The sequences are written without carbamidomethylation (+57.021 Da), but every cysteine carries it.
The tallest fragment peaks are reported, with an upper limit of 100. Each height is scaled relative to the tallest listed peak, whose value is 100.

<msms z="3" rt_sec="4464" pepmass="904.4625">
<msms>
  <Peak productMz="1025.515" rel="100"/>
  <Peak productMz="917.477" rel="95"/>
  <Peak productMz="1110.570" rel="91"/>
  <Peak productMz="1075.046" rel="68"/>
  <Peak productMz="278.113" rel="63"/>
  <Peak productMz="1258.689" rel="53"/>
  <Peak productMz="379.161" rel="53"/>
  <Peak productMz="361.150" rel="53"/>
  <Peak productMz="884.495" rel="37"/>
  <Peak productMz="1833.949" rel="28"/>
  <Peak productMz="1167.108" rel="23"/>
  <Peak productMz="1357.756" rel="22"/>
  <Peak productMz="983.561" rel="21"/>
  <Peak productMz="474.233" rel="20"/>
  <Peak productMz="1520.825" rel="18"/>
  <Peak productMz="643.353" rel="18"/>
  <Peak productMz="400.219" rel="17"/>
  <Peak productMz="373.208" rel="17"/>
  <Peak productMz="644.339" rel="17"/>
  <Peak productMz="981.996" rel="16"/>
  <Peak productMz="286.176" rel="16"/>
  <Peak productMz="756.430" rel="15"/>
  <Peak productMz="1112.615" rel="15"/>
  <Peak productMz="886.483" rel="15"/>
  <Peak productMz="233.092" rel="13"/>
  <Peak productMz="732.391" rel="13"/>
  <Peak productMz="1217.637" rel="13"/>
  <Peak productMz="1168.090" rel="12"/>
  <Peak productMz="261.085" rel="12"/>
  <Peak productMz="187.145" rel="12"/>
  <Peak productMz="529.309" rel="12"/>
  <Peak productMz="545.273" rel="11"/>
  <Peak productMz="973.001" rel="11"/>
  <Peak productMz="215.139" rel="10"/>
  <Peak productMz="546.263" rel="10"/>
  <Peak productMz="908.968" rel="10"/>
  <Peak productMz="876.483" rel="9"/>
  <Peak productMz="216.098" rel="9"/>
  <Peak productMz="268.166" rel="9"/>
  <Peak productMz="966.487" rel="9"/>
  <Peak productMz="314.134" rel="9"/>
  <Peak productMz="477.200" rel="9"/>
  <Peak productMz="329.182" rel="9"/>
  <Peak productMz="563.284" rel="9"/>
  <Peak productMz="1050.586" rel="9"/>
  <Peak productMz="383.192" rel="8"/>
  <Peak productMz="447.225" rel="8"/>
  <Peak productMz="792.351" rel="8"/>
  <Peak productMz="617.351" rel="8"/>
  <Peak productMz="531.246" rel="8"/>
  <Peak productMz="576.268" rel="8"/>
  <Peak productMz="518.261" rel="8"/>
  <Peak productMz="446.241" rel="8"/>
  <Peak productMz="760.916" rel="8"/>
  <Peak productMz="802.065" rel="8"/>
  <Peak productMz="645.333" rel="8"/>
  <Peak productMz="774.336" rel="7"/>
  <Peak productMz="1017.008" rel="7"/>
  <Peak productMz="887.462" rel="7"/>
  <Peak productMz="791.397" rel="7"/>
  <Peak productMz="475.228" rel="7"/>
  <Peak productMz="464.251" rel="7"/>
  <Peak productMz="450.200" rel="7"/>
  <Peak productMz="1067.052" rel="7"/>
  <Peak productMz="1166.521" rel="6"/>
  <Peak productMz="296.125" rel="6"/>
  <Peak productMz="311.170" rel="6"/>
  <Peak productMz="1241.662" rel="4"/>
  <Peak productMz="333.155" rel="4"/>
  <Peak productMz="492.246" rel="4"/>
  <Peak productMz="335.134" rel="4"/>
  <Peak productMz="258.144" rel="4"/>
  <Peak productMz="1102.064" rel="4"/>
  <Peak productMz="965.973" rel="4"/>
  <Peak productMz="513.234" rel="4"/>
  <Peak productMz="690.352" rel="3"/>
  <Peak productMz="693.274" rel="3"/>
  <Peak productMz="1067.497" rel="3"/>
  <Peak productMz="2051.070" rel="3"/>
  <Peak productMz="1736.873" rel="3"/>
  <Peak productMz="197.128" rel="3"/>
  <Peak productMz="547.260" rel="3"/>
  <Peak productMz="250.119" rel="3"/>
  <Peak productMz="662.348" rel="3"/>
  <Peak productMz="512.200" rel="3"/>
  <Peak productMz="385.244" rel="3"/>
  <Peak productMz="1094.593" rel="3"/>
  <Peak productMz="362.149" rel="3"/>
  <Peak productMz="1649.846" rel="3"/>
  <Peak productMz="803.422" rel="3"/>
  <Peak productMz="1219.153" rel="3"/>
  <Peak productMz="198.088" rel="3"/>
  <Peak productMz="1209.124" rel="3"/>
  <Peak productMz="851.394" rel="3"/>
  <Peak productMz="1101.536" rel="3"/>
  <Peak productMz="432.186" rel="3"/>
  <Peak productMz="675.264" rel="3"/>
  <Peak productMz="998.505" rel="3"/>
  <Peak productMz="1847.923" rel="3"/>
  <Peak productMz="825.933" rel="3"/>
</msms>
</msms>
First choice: YNTLAVSEPSEYVFQVQLNRPEK
Match confidence: near certain
PTMs: none
Precursor mass error: +2.0 ppm
Intensity explained: 79%
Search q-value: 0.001
Neutral mass: 2710.366 Da
Specificity: one end was not made by the enzyme
Assignments: TL-CO internal (187.145), TL-H2O internal (197.128), NT-H2O internal (198.088), TL internal (215.139), NT internal (216.098), a2 (250.119), y2-H2O (258.144), b2-NH3 (261.085), TLA-H2O internal (268.166), b2 (278.113), TLA internal (286.176), SEP-H2O internal (296.125), NTL-H2O internal (311.170), SEP internal (314.134), NTL internal (329.182), b3-H2O (361.150), y3 (373.208), b3 (379.161), TLAV internal (385.244), NTLA internal (400.219), a4 (464.251), b4-H2O (474.233), PSEY internal (477.200), b4 (492.246), y4 (529.309), b5-H2O (545.273), b5 (563.284), PSEYV internal (576.268), y5 (643.353), b6-H2O (644.339), b6 (662.348), y6 (756.430), y12²⁺ (760.916), y7 (884.495), y15-NH3²⁺ (908.968), y15²⁺ (917.477), y16-H2O²⁺ (973.001), y16²⁺ (981.996), y8 (983.561), y17-NH3²⁺ (1017.008), y17²⁺ (1025.515), y18²⁺ (1075.046), y9-NH3 (1094.593), y19-NH3²⁺ (1102.064), y19²⁺ (1110.570), y20²⁺ (1167.108), y21-NH3²⁺ (1209.124), y21²⁺ (1217.637), y10-NH3 (1241.662), y10 (1258.689), y11 (1357.756), y12 (1520.825), y13 (1649.846), y15 (1833.949)

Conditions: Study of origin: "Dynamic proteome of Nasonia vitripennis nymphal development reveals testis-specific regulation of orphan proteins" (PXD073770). The sample comes from Nasonia vitripennis. The sample was digested using trypsin. The spectra were recorded on Q Exactive HF.